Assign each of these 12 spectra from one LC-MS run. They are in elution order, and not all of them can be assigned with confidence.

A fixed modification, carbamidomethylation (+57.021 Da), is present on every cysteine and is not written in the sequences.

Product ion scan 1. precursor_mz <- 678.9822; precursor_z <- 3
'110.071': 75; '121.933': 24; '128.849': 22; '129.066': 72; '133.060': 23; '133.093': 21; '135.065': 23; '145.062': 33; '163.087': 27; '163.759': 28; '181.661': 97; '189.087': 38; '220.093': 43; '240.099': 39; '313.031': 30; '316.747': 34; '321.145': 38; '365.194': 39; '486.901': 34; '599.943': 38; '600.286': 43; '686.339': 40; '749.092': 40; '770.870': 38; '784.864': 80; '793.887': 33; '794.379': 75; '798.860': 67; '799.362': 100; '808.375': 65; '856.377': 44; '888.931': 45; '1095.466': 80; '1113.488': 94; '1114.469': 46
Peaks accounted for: {"y2 +GG": 133.060, "y3 +S": 220.093, "y4 +T": 321.145, "y18++": 888.931, "b10": 1113.488, "b2-H2O": 240.099, "b7-H2O": 794.379, "b10-H2O": 1095.466, "b15-H2O++": 798.860, "b15-NH3++": 799.362, "internal-AG": 129.066, "internal-SG": 145.062, "internal-TS": 189.087, "internal-VHAG": 365.194, "Imm-H": 110.071}
Leading candidate: EQTEARPADDVHAGHVTSGG isolated at M+1
ID confidence: favoured

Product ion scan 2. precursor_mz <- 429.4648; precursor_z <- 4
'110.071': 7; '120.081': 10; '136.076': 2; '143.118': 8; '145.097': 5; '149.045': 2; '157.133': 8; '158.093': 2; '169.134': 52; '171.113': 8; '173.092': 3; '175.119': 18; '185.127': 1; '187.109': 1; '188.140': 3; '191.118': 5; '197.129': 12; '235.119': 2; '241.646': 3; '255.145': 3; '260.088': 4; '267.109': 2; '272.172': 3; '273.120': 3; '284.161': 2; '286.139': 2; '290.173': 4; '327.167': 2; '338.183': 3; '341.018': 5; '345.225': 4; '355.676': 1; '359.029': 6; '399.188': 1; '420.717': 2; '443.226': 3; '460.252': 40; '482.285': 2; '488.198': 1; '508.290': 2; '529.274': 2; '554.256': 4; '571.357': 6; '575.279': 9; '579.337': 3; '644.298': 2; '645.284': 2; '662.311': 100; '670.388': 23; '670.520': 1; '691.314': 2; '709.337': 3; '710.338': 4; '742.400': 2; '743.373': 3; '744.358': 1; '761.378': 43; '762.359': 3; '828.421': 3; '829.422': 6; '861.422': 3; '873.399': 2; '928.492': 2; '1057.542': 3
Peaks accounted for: {"y1 +R": 175.119, "y2 +Y": 338.183, "y4 +SE": 554.256, "y5 +H": 691.314, "y6 +A": 762.359, "y7 +V": 861.422, "y9 +PV": 1057.542, "y9++": 529.274, "y1-NH3": 158.093, "a2": 191.118, "Imm-H": 110.071, "Imm-F": 120.081, "Imm-Y": 136.076}
Leading candidate: AFATEHPVVAHSEYR isolated at M+1
ID confidence: probable

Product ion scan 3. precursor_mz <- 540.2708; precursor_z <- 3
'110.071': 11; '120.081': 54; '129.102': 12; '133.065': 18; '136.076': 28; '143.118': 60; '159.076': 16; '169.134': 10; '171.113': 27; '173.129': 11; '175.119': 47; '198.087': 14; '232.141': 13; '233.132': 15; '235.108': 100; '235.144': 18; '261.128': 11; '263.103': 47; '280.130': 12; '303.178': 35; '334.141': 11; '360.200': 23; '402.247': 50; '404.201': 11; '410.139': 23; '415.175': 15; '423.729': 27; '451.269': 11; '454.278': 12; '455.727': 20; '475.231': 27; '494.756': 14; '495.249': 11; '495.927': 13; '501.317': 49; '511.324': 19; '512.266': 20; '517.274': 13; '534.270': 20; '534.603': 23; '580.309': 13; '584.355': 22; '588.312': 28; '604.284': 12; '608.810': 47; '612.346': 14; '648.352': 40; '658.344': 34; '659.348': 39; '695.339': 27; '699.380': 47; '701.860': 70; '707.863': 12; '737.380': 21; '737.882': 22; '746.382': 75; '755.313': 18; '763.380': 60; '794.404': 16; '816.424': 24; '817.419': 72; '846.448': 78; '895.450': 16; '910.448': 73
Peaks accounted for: {"y1 +R": 175.119, "y3 +LY": 451.269, "y4 +E": 580.309, "y5 +D": 695.339, "y6 +V": 794.404, "y7 +T": 895.450, "b3 +N(deam)AF": 334.141, "y11-H2O++": 707.863, "b7-H2O++": 404.201, "a2": 159.076, "prec-H2O+++": 534.270, "prec-NH3+++": 534.603, "Imm-H": 110.071, "Imm-F": 120.081, "Imm-Y": 136.076}
Leading candidate: N(deam)AFRPHTVDELYR
ID confidence: probable

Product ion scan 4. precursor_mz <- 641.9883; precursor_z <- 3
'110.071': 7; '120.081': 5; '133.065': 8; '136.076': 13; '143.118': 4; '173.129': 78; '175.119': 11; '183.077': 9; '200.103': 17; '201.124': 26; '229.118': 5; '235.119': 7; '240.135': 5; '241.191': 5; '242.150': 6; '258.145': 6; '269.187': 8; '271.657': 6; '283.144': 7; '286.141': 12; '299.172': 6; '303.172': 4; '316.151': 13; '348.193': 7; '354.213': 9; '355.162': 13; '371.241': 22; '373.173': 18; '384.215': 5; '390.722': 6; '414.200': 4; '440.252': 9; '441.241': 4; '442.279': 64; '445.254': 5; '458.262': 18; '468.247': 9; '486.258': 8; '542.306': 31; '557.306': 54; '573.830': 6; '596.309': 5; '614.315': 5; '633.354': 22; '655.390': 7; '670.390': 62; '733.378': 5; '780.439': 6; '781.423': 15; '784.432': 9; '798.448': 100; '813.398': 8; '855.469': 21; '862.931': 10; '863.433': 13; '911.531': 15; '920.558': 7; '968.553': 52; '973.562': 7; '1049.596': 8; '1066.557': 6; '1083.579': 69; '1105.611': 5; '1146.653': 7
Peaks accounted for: {"y1 +R": 175.119, "y5": 445.254, "y6 +P": 542.306, "y6++": 271.657, "y7 +L": 655.390, "y8 +E": 784.432, "y9 +A": 855.469, "y10 +I": 968.553, "y11 +H": 1105.611, "y14++ +AAW(diox)": 733.378, "y15++ +C": 813.398, "y16++ +V": 862.931, "b2 +AQ": 200.103, "b3 +V": 299.172, "b2-NH3": 183.077, "internal-PAA": 240.135, "Imm-H": 110.071, "y16++ isotope": 863.433}
Leading candidate: AQVCAAW(diox)HIAELPAAAGR
ID confidence: probable

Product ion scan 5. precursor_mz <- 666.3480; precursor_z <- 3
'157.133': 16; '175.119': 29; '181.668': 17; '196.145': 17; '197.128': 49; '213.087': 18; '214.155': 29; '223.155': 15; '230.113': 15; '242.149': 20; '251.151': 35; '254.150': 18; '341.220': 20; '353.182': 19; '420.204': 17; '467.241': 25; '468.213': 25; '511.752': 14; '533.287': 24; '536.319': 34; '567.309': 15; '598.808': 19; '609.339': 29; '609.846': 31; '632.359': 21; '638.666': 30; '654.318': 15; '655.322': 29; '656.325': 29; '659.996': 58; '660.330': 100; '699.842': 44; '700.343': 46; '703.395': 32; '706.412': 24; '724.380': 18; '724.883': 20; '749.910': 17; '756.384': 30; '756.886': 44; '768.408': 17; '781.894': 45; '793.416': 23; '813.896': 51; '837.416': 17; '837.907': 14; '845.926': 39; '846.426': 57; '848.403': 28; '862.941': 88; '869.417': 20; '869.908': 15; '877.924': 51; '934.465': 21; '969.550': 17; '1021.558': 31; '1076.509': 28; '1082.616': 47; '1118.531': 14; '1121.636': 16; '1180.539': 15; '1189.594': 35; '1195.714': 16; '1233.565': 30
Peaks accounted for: {"y1 +R": 175.119, "y4 +GMG": 420.204, "y5 +I": 533.287, "y6 +V": 632.359, "y7 +A": 703.395, "y15++": 756.886, "y17++ +PD": 862.941, "b12": 1180.539, "b3-H2O": 254.150, "prec-NH3+++": 660.330, "internal-AVIG": 341.220}
Leading candidate: ASLPDDDRAPAAIAVIGMGR isolated at M+1
ID confidence: favoured

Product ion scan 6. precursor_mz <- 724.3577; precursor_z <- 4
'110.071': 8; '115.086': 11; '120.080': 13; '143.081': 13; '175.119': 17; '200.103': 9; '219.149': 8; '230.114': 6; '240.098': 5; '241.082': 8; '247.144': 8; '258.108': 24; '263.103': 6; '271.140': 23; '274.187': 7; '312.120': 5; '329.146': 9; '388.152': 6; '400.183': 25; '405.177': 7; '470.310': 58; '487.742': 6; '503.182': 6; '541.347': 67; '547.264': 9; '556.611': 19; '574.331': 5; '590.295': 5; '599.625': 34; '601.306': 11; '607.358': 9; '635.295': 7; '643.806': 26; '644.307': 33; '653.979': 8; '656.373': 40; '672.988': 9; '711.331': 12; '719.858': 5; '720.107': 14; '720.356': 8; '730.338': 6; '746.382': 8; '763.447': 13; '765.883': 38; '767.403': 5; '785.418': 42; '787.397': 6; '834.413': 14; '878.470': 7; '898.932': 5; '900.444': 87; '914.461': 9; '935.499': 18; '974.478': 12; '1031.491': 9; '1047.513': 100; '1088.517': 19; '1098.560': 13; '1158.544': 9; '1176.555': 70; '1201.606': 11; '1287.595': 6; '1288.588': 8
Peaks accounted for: {"y1 +R": 175.119, "y5": 607.358, "y7 +GV": 763.447, "y8 +N(deam)": 878.470, "y9 +G": 935.499, "y10 +Y": 1098.560, "b13++": 765.883, "b14++ +H": 834.413, "b14+++": 556.611, "b15++ +E": 898.932, "b15+++": 599.625, "b16+++ +Y": 653.979, "b17+++ +G": 672.988, "b18+++ +N(deam)": 711.331, "b19+++ +G": 730.338, "prec-H2O++++": 719.858, "prec-NH3++++": 720.107, "internal-GN(deam)GV": 329.146, "Imm-H": 110.071, "Imm-F": 120.080, "prec-NH3++++ isotope": 720.356}
Leading candidate: ARDYEEALRLPSEHEYGN(deam)GVAIFTR
ID confidence: probable

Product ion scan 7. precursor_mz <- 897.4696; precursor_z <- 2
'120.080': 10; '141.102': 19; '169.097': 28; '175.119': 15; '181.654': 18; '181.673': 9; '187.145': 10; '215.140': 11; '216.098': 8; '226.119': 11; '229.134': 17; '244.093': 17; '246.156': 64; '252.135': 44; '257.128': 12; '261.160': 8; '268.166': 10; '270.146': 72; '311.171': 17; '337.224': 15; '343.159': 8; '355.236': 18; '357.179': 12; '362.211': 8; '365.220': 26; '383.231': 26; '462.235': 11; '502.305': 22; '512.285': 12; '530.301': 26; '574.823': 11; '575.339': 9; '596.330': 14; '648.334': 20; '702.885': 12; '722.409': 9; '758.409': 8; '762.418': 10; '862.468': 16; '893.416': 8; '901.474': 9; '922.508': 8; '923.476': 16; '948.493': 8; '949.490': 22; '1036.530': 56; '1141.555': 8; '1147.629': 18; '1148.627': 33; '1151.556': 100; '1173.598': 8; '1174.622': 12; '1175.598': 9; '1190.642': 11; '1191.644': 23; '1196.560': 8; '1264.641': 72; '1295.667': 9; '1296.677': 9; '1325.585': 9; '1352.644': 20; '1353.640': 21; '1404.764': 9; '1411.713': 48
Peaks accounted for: {"y1 +R": 175.119, "y2 +A": 246.156, "y4 +TD": 462.235, "y6 +SV": 648.334, "y8 +TI": 862.468, "y9 +S": 949.490, "y10 +S": 1036.530, "y11 +D": 1151.556, "y12 +I": 1264.641, "y13 +F": 1411.713, "b2 +PA": 169.097, "b3 +T": 270.146, "b4 +L": 383.231, "b5 +F": 530.301, "b7 +ID": 758.409, "y2-NH3": 229.134, "b3-H2O": 252.135, "b4-H2O": 365.220, "b5-H2O": 512.285, "a2": 141.102, "a4": 355.236, "a5": 502.305, "internal-TL-CO": 187.145, "internal-TL": 215.140, "internal-LF": 261.160, "internal-TLF": 362.211, "Imm-F": 120.080}
Leading candidate: PATLFIDSSTISVTDAR
ID confidence: secure

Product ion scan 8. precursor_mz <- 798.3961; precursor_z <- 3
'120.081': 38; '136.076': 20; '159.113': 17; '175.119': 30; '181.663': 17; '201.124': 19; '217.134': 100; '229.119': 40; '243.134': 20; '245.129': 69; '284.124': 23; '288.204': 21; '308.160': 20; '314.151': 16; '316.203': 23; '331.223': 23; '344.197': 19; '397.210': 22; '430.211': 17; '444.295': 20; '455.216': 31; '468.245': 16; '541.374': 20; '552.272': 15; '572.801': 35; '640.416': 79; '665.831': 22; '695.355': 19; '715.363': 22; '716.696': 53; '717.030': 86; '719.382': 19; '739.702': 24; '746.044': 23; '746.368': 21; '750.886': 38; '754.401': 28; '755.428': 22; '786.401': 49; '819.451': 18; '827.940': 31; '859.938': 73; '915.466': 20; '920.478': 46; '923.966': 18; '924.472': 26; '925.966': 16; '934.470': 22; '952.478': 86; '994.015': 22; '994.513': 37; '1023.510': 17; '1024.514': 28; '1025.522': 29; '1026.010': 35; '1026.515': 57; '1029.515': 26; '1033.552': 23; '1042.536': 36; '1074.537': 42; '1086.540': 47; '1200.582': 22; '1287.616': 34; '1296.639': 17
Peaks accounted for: none made
Leading candidate: no reliable match

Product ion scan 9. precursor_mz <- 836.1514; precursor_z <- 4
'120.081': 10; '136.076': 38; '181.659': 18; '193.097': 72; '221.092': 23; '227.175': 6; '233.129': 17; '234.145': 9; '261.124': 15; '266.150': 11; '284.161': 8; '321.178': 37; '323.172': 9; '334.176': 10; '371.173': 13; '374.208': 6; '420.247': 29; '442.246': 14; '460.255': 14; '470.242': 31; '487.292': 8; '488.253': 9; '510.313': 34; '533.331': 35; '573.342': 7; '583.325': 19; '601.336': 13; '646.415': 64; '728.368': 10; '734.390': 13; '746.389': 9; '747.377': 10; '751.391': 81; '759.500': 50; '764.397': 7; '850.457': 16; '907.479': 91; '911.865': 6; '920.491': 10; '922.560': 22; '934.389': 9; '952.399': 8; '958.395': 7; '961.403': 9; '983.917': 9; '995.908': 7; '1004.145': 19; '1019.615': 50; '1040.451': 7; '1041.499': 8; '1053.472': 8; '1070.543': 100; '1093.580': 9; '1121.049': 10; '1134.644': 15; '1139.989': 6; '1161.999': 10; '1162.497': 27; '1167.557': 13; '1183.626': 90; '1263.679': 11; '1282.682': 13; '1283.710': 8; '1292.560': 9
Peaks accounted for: {"y2 +SK": 234.145, "y3 +S": 321.178, "y4 +V": 420.247, "y5 +L": 533.331, "y6 +L": 646.415, "y7 +I": 759.500, "y8 +Y": 922.560, "y9 +P": 1019.615, "y9++": 510.313, "y10 +D": 1134.644, "y11 +E": 1263.679, "b2 +GY": 221.092, "b3 +I": 334.176, "b20++": 1161.999, "a2": 193.097, "internal-PYI": 374.208, "internal-PYIL": 487.292, "Imm-F": 120.081, "Imm-Y": 136.076}
Leading candidate: GYISGYFVTDPERQEAVLEDPYILLVSSK with an iron(III) ion in place of three protons (+52.911 Da) (unlocalised)
ID confidence: uncertain

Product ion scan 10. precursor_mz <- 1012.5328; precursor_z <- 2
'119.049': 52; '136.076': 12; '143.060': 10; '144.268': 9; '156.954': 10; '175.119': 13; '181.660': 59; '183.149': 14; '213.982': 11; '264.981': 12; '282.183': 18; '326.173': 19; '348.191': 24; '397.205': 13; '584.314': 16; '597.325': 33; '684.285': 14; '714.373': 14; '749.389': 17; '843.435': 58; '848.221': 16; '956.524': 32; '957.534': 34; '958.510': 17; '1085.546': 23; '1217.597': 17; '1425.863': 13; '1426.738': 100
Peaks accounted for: {"y1 +R": 175.119, "y9": 843.435, "y10 +L": 956.524, "y14": 1426.738, "y15++ +A": 749.389, "b6": 597.325, "internal-PLA": 282.183, "internal-DPL": 326.173, "internal-PLMEL": 584.314, "y10 isotope": 957.534}
Leading candidate: TVDPLAPLMELPGVAAASDR isolated at M+1
ID confidence: probable

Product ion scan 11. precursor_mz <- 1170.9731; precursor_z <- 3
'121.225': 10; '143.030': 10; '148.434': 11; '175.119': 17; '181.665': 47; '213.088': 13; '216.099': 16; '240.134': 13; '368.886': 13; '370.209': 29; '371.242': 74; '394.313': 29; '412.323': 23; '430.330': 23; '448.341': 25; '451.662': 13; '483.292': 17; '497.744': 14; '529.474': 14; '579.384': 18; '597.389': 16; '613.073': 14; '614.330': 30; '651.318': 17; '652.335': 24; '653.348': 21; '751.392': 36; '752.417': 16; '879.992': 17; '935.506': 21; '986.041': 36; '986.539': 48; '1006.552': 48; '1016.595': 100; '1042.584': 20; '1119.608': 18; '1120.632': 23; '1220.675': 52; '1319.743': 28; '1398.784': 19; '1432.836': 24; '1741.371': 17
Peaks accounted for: {"y1 +R": 175.119, "y3 +PV": 371.242, "y6 +AGD": 614.330, "y7 +H": 751.392, "y9 +AI": 935.506, "y10 +A": 1006.552, "y11 +L": 1119.608, "y12 +T": 1220.675, "y13 +V": 1319.743, "y14 +L": 1432.836, "y18++": 879.992, "y20++ +PD": 986.041, "y21++ +I": 1042.584, "b4": 370.209, "b5 +I": 483.292, "internal-PD": 213.088, "internal-QS": 216.099, "internal-PAA": 240.134, "y20++ isotope": 986.539}
Leading candidate: LGQAIATEQSLSQVIPDSPAALVTLAAIHAGDPVR isolated at M+1
ID confidence: probable

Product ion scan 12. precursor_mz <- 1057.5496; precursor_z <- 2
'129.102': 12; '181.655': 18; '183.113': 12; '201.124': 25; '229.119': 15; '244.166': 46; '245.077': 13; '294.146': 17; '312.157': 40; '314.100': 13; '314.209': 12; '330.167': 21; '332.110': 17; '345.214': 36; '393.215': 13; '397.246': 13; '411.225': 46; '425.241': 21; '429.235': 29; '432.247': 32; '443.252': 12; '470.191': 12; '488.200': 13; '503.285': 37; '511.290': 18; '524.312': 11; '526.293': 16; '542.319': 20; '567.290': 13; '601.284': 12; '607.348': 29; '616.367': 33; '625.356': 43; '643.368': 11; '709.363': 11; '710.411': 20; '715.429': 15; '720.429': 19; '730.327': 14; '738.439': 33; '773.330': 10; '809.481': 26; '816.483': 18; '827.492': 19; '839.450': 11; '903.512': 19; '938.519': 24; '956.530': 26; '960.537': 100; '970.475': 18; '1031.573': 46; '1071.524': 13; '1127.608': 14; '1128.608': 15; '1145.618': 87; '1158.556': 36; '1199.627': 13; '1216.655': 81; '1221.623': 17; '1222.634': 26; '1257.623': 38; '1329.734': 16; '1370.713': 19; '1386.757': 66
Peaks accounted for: {"y5": 567.290, "y7 +AA": 709.363, "y9 +AW(kyn)": 970.475, "y10 +T": 1071.524, "y11 +S": 1158.556, "y12 +V": 1257.623, "y13 +L": 1370.713, "b6-H2O": 511.290}
Leading candidate: ASGLTVSQLVSTAW(kyn)AAASSFR
ID confidence: uncertain

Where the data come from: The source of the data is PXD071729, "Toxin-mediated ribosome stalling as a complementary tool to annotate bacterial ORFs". Taxonomy: Mycobacterium tuberculosis H37Rv. Protein digestion was performed with trypsin. Instrument: Orbitrap Eclipse.